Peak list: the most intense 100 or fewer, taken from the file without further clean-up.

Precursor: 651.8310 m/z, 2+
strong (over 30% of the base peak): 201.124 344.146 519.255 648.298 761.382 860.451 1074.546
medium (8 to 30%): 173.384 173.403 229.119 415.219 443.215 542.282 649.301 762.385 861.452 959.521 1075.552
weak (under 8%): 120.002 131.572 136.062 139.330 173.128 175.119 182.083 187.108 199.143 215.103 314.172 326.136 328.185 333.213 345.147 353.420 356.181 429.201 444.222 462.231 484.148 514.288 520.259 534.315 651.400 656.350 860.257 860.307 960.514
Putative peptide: DLDVVLEGSAER, secure, 99%
Mods: none; Calculated monoisotopic mass: 1301.6463 Da; Error: +0.9 ppm; Matched intensity: 87%; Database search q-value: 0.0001; Taxon: Ferrimicrobium acidiphilum
Marked peaks:
175.12 → y1
187.11 → DV-CO internal
199.14 → VV internal
201.12 → a2
215.10 → DV internal
229.12 → b2
314.17 → DVV internal
326.14 → b3-H2O
344.15 → b3
345.15 → b3 M+1
415.22 → a4
443.22 → b4
444.22 → y4-H2O
462.23 → y4
514.29 → a5
519.26 → y5
520.26 → y5 M+1
542.28 → b5
648.30 → y6
649.30 → y6 M+1
761.38 → y7
762.39 → y7 M+1
860.45 → y8
861.45 → y8 M+1
959.52 → y9
1074.55 → y10
1075.55 → y10 M+1

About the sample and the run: The sample under study is from Ferrimicrobium acidiphilum DSM 19497. Enzyme used for proteolysis: trypsin. Instrument: Orbitrap Fusion; fragmentation: HCD.